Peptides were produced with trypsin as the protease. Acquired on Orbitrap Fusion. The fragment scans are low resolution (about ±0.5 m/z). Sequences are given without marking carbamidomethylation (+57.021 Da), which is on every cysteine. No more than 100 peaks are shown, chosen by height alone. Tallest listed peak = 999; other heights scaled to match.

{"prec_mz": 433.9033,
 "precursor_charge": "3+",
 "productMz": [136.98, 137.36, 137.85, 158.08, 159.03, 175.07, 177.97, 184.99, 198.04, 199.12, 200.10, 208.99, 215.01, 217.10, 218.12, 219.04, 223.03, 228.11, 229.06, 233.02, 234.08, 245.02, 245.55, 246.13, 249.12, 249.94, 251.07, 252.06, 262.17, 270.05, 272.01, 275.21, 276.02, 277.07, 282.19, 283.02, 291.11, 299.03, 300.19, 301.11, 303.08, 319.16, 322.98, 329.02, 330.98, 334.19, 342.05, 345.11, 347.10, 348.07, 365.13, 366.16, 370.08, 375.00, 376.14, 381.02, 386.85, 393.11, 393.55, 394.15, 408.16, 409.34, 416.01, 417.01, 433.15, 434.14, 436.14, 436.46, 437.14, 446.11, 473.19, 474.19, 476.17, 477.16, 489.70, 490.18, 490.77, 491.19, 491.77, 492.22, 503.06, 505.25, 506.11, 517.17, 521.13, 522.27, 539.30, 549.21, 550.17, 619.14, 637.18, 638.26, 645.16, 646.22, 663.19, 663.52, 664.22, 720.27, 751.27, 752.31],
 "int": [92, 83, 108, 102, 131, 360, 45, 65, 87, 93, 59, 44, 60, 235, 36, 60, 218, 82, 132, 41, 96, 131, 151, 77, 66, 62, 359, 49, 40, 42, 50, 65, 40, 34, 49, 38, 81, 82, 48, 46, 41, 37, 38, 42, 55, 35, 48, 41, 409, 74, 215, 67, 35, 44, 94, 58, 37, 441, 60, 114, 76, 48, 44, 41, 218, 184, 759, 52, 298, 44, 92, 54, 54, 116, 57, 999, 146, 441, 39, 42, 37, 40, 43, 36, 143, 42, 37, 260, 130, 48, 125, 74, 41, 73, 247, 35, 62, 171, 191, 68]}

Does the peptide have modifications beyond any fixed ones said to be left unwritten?
No.

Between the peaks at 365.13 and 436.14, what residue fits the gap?
The gap is 71.01, which matches alanine (A), residue mass 71.04.

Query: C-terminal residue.
Arginine (R)

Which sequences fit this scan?
HLNALNFPFAR
Reliability: firm
Other contenders: none in contention

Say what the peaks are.
mz,ion
175.07,y(1)
223.03,a(2)
229.06,y(2)-NH3
233.02,b(2)-H2O
245.55,y(4)++
251.07,b(2)
347.10,b(3)-H2O
365.13,b(3)
366.16,b(3) isotope
376.14,y(6)++ or y(3)-NH3
393.11,y(3)
436.14,b(4)
473.19,y(4)-NH3
490.18,y(4)
549.21,b(5)
637.18,y(5)
663.19,b(6)
751.27,y(6)
752.31,y(6) isotope